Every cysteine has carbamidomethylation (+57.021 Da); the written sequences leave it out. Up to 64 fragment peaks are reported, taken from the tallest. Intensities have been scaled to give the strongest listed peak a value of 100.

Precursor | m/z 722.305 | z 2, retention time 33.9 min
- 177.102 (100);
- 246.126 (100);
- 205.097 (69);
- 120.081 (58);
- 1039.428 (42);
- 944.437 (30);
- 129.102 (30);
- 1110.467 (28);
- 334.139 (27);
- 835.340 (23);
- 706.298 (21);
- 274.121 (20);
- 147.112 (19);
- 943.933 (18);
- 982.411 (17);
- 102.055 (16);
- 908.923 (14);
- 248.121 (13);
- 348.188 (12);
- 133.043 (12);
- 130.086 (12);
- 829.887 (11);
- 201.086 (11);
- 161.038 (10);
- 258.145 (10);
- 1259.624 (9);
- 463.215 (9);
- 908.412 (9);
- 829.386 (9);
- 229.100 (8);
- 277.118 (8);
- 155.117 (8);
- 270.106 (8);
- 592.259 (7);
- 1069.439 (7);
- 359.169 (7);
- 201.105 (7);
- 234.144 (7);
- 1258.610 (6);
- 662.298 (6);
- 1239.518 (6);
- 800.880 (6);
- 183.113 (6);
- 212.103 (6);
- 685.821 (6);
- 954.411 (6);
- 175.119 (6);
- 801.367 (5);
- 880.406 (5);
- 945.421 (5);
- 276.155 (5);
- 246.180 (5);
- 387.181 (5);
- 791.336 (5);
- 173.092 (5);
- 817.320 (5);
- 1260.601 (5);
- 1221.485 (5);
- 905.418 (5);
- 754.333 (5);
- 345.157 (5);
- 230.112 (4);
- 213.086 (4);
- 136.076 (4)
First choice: GFEAGFENEDNSK
Conf.: 99%
Competing matches: none
Mods: none
Formula: C61H86N16O25
Matched intensity: 55%
From protein: Zinc finger and SCAN domain-containing protein 29 (ZSCAN29, Q8IWY8)
Residues: 564-576
Species: Homo sapiens
Peak assignments:
- 177.102 (100) a2;
- 246.126 (100) none;
- 205.097 (69) b2;
- 120.081 (58) imm. F;
- 1039.428 (42) y9;
- 944.437 (30) none;
- 129.102 (30) y1-18;
- 1110.467 (28) y10;
- 334.139 (27) b3;
- 835.340 (23) y7;
- 706.298 (21) y6;
- 274.121 (20) none;
- 147.112 (19) y1;
- 943.933 (18) none;
- 982.411 (17) y8;
- 102.055 (16) imm. E;
- 908.923 (14) none;
- 248.121 (13) none;
- 348.188 (12) y3;
- 133.043 (12) none;
- 130.086 (12) y1-17;
- 829.887 (11) none;
- 201.086 (11) EA internal;
- 161.038 (10) none;
- 258.145 (10) none;
- 1259.624 (9) none;
- 463.215 (9) y4;
- 908.412 (9) none;
- 829.386 (9) none;
- 229.100 (8) none;
- 277.118 (8) FE internal;
- 155.117 (8) none;
- 270.106 (8) none;
- 592.259 (7) y5;
- 1069.439 (7) none;
- 359.169 (7) none;
- 201.105 (7) none;
- 234.144 (7) y2;
- 1258.610 (6) none;
- 662.298 (6) none;
- 1239.518 (6) y11;
- 800.880 (6) none;
- 183.113 (6) none;
- 212.103 (6) none;
- 685.821 (6) none;
- 954.411 (6) none;
- 175.119 (6) none;
- 801.367 (5) none;
- 880.406 (5) none;
- 945.421 (5) none;
- 276.155 (5) none;
- 246.180 (5) none;
- 387.181 (5) none;
- 791.336 (5) none;
- 173.092 (5) EA-28 internal;
- 817.320 (5) none;
- 1260.601 (5) none;
- 1221.485 (5) none;
- 905.418 (5) none;
- 754.333 (5) none;
- 345.157 (5) none;
- 230.112 (4) none;
- 213.086 (4) none;
- 136.076 (4) none

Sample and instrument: organism=Homo sapiens. Recorded for this sample: strain: K562; treatment: none (nuclear proteome); extract: nuclear extract, FASP digest; method: label-free, SAX fractionation; fraction: SAX pH 3. Digestion was done with trypsin. For these spectra the fragmentation method was HCD.